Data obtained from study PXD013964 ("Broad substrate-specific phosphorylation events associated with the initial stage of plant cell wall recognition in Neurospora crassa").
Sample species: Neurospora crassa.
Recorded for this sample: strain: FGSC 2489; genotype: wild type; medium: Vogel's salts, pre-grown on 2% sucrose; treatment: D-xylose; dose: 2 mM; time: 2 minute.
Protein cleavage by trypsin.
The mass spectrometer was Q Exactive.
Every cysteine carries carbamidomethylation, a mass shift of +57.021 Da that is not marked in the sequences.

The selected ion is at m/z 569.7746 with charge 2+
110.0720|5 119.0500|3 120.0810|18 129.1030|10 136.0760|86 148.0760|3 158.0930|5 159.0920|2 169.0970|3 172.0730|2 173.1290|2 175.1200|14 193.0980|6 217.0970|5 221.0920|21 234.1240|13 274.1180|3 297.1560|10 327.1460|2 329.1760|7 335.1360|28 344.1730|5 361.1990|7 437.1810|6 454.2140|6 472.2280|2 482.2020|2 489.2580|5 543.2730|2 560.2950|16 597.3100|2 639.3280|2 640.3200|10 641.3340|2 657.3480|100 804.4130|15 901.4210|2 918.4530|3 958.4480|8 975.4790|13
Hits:
* YGNFPAQWR | very strong
Modified residues: none
Elemental formula: C54H71N15O13
Precursor mass error: -0.8 ppm
Bonds covered: 8 of 8
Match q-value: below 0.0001
Order not fixed by the main ion series: none
Peak assignments:
110.0720|5 [?] 119.0500|3 [?] 120.0810|18 [immonium F] 129.1030|10 [?] 136.0760|86 [immonium Y] 148.0760|3 [?] 158.0930|5 [y1-NH3] 159.0920|2 [immonium W] 169.0970|3 [int(PA)] 172.0730|2 [int(GN)] 173.1290|2 [?] 175.1200|14 [y1] 193.0980|6 [a2] 217.0970|5 [?] 221.0920|21 [b2] 234.1240|13 [?] 274.1180|3 [?] 297.1560|10 [int(PAQ)] 327.1460|2 [?] 329.1760|7 [y5++] 335.1360|28 [b3] 344.1730|5 [y2-NH3] 361.1990|7 [y2] 437.1810|6 [?] 454.2140|6 [?] 472.2280|2 [y3-NH3] 482.2020|2 [b4] 489.2580|5 [y3] 543.2730|2 [y4-NH3] 560.2950|16 [y4] 597.3100|2 [?] 639.3280|2 [?] 640.3200|10 [y5-NH3] 641.3340|2 [?] 657.3480|100 [y5] 804.4130|15 [y6] 901.4210|2 [y7-NH3] 918.4530|3 [y7] 958.4480|8 [y8-NH3] 975.4790|13 [y8]